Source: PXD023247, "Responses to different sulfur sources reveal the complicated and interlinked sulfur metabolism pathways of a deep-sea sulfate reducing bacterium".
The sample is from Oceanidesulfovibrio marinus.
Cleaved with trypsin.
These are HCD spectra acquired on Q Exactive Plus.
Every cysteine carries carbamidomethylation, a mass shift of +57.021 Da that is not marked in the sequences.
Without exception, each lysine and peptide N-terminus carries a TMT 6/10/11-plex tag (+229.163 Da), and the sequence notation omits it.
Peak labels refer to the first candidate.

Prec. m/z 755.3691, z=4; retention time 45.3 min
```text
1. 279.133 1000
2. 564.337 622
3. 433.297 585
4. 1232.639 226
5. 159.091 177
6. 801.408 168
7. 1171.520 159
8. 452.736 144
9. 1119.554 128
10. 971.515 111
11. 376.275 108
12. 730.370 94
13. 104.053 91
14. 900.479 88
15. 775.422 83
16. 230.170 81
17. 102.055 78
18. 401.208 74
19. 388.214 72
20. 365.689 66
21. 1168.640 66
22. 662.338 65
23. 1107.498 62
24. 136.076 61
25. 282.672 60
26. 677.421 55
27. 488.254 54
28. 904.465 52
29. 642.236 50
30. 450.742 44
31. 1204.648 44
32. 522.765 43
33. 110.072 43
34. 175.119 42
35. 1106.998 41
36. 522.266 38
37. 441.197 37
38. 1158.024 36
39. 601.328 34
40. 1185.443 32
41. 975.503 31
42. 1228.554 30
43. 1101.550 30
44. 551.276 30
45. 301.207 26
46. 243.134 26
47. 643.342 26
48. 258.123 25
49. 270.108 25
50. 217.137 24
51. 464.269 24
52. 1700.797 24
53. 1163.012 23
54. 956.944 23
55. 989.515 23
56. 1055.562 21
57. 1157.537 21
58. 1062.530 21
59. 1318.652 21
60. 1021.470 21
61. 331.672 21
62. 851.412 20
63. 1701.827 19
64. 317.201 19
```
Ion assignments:
376.28  y1 +K
433.30  y2 +G
564.34  y3 +M
282.67  y3++
677.42  y4 +I
1318.65  y10
301.21  b1 +A
601.33  b3 +WN
730.37  b4 +E
801.41  b5 +A
900.48  b6 +V
971.52  b7 +A
1700.80  b12
956.94  b14++ +PD
1021.47  b15++ +E
1107.00  b17++ +GN
1171.52  b18++ +E
1163.01  b18-NH3++
243.13  int. EI
258.12  int. AW
642.24  int. PDEGNE
102.06  E immonium
104.05  M immonium
110.07  H immonium
136.08  Y immonium
159.09  W immonium
230.17  cleaved tag
1107.50  b17++ 13C
Interpretation: AWNEAVAWYNEHPDEGNEIMGK
Match probability: 99%
Molecular formula: C129[13C]8H198N32[15N]2O41S
Mass error: +3.0 ppm
Backbone bonds with an ion: 14 of 21
Neutral mass: 3017.447 Da